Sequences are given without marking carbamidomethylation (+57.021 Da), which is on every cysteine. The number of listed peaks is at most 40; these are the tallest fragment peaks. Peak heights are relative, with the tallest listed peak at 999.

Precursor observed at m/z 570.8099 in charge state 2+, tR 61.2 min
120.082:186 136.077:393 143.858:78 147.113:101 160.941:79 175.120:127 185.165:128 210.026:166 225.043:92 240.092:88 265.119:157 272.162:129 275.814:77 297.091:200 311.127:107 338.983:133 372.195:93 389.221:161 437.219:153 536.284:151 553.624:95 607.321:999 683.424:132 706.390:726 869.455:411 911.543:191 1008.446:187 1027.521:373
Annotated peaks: {"175.120": "y1 +R", "437.219": "y3 +FD", "536.284": "y4 +V", "607.321": "y5 +A", "706.390": "y6 +V", "869.455": "y7 +Y", "1027.521": "y9 +GT", "272.162": "b3 +LGT", "265.119": "int. TY", "120.082": "immonium F", "136.077": "immonium Y"}
Candidate: LGTYVAVFDR (0.99)
Elemental formula: C53H81N13O15
Monoisotopic mass: 1139.5975 Da
Precursor error: +6.8 ppm
Matched intensity: 64%
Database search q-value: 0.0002
Taxon: Homo sapiens
Precursor neutral mass: 1139.605 Da

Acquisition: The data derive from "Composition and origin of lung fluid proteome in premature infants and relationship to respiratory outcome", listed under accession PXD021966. The biological material was derived from Homo sapiens. Proteins were cut into peptides with trypsin. Spectra were acquired by HCD fragmentation; the instrument was Q Exactive.